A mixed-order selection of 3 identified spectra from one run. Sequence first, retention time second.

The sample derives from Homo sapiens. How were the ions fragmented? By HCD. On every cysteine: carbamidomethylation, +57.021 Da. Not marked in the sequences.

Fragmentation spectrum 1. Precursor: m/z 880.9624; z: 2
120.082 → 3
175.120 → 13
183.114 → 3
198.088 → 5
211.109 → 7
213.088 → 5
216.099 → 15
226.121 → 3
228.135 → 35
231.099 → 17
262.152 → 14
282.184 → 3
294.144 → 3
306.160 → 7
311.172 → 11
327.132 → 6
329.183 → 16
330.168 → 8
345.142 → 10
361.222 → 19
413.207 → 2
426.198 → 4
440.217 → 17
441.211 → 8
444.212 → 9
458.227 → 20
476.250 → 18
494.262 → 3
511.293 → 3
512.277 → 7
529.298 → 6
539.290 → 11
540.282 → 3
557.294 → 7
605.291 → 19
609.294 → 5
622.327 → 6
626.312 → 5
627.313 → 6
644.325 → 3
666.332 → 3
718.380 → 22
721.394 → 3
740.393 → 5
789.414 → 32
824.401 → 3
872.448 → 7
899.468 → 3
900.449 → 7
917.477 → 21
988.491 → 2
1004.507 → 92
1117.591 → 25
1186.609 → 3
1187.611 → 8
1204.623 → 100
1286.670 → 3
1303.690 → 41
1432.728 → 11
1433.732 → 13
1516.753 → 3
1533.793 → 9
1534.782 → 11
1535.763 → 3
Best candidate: LNTEVSLSQALEDVSR
Probability correct: 99%
Peak annotations:
175.120	y1
198.088	int NT-H2O
211.109	b2-NH3
213.088	int TE-H2O
216.099	int NT
228.135	b2
231.099	int TE
262.152	y2
311.172	b3-H2O
327.132	int NTE-H2O
329.183	b3
330.168	int TEV
345.142	int NTE
361.222	y3
440.217	b4-H2O
444.212	int NTEV
458.227	b4
476.250	y4
529.298	a5
539.290	b5-H2O
557.294	b5
605.291	y5
626.312	b6-H2O
644.325	b6
718.380	y6
740.393	b7-NH3
789.414	y7
872.448	precursor-NH3++
899.468	y8-H2O
900.449	y8-NH3
917.477	y8
1004.507	y9
1117.591	y10
1186.609	y11-H2O
1187.611	y11-NH3
1204.623	y11
1286.670	y12-NH3
1303.690	y12
1432.728	y13
1433.732	y13 13C
1516.753	y14-NH3
1533.793	y14
RT (min): 54.9

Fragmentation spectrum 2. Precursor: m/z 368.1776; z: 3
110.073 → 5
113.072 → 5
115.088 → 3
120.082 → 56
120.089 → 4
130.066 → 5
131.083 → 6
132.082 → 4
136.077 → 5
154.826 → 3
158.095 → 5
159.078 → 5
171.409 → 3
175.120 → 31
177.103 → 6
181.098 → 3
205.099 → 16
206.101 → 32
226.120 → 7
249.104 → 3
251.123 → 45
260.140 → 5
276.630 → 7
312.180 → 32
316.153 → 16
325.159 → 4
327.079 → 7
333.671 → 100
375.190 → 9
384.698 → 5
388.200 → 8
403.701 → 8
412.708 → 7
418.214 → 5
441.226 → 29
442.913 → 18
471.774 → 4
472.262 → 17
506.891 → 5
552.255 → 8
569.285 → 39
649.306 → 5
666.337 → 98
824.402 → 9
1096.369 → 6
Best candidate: MFGTPQEHR
Probability correct: 99%
Peak annotations:
110.073	immonium H
120.082	immonium F
131.083	int GT-CO
158.095	y1-NH3
159.078	int GT
175.120	y1
177.103	int FG-CO
205.099	int FG
226.120	int PQ
251.123	a2
276.630	y4-NH3++
312.180	y2
325.159	y5-NH3++
333.671	y5++
375.190	y6-H2O++
403.701	y7-H2O++
412.708	y7++
441.226	y3
552.255	y4-NH3
569.285	y4
649.306	y5-NH3
666.337	y5
824.402	y7
RT (min): 21.4

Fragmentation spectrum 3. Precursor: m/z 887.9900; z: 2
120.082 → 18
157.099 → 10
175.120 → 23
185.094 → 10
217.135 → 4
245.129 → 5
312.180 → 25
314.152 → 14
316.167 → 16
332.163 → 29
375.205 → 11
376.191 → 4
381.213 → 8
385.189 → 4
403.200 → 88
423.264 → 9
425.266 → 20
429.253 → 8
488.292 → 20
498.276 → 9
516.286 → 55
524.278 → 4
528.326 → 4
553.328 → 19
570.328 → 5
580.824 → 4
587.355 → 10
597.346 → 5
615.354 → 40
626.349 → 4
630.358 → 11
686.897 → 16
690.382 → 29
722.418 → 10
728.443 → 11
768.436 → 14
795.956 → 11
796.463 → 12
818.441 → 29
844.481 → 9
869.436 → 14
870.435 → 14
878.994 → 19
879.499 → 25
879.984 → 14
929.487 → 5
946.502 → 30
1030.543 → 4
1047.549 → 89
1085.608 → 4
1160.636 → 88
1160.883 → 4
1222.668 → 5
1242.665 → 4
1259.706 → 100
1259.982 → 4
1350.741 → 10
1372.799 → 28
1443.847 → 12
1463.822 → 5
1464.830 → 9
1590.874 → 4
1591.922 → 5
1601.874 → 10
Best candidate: SPFAIVITQQHQIHR
Probability correct: 90%
Peak annotations:
120.082	immonium F
157.099	a2
175.120	y1
185.094	b2
217.135	int PF-CO
245.129	int PF
312.180	y2
314.152	b3-H2O
316.167	int PFA
332.163	b3
375.205	a4
385.189	b4-H2O
403.200	b4
425.266	y3
429.253	int PFAI
488.292	a5
498.276	b5-H2O
516.286	b5
524.278	y8++
528.326	int PFAIV
553.328	y4
580.824	y9++
587.355	a6
597.346	b6-H2O
615.354	b6
630.358	y10++
686.897	y11++
690.382	y5
722.418	y12++
728.443	b7
795.956	y13++
796.463	y13++ 13C
818.441	y6
844.481	y14++
878.994	precursor-H2O++
879.499	precursor-H2O++ 13C
929.487	y7-NH3
946.502	y7
1047.549	y8
1085.608	b10
1160.636	y9
1222.668	b11
1242.665	y10-NH3
1259.706	y10
1350.741	b12
1372.799	y11
1463.822	b13
RT (min): 38.2